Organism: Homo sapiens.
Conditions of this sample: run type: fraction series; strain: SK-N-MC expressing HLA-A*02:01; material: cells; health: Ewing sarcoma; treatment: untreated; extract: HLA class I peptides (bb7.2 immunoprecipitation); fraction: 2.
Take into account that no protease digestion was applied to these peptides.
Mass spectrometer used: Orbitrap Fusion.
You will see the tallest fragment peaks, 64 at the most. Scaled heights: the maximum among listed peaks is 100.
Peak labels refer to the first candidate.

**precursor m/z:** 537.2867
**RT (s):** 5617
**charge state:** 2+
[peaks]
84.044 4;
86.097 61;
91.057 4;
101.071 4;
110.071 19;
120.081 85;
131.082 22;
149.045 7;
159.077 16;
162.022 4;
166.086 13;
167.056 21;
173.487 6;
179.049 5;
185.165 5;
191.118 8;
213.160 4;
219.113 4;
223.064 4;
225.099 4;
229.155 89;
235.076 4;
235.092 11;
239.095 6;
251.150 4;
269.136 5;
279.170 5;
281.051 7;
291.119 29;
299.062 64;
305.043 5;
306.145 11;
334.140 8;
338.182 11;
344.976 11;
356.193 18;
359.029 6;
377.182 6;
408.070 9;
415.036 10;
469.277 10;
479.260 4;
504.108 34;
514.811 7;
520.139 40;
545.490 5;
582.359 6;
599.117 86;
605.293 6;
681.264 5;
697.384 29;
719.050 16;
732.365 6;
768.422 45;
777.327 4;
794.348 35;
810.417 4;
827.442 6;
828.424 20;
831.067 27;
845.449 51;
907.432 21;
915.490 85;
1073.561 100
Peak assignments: 86.097 is imm L/I, 110.071 is imm H, 120.081 is imm F, 131.082 is a2, 159.077 is b2, 306.145 is b3, 334.140 is int FAD, 338.182 is y3-H2O, 356.193 is y3, 377.182 is b4, 469.277 is y4, 479.260 is int DIIH, 582.359 is y5, 605.293 is b6, 697.384 is y6, 768.422 is y7, 915.490 is y8, 1073.561 is prec
Matches: {"SAFADIIHSL": 0.99}
PTMs: none | Molecular formula: C49H76N12O15 | Calculated monoisotopic mass: 1072.5553 Da | Precursor mass error: +3.3 ppm | Taxon: Homo sapiens | Measured neutral mass: 1072.559 Da | Order not fixed by the main ion series: S1-A2, H8-L10